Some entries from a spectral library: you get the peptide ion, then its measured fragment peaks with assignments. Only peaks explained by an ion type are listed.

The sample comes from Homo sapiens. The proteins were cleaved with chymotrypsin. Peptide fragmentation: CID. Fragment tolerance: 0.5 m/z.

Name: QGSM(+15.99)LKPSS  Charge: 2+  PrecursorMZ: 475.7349
290.18 [12%] "y3"; 402.21 [2%] "b4-H2O"; 418.28 [9%] "y4"; 466.88 [100%] "precursor-H2O++"; 516.27 [8%] "b5-NH3"; 531.28 [4%] "y5"; 644.25 [3%] "b6-NH3"; 645.30 [1%] "b6-NH3 iso1"; 828.49 [4%] "b8-NH3"
Conf.: confident